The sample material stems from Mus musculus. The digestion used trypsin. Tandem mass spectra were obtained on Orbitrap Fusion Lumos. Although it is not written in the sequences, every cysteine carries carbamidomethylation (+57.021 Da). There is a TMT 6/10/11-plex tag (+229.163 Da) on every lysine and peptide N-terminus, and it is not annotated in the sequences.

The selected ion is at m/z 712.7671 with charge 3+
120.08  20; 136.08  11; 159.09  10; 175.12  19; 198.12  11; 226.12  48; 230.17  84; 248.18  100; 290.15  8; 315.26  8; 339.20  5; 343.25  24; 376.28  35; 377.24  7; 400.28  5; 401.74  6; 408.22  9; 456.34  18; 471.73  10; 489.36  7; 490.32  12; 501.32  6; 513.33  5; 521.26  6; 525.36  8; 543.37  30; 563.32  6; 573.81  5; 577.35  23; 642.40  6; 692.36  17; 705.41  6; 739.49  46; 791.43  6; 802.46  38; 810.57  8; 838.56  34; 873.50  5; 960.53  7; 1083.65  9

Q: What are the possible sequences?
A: LLSPVVPQISAPQSNK 0.99

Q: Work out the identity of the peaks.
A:
- 198.12: internal PQ-28
- 226.12: internal PQ
- 230.17: whole tag
- 315.26: a1
- 339.20: internal PQI
- 343.25: b1
- 376.28: y1
- 401.74: y5(2+)
- 456.34: b2
- 490.32: y2
- 525.36: b3-18
- 543.37: b3
- 577.35: y3
- 705.41: y4
- 739.49: b5
- 802.46: y5
- 810.57: a6
- 838.56: b6
- 873.50: y6
- 960.53: y7

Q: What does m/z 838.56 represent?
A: m/z: 838.56 | Ion: b6 | Description: the first 6 residues (LLSPVV), charge 1+

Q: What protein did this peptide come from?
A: Nuclear pore complex protein Nup93 (Nup93, Q8BJ71), residues 645 to 660.

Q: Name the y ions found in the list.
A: y1, y2, y3, y4, y5, y6 and y7.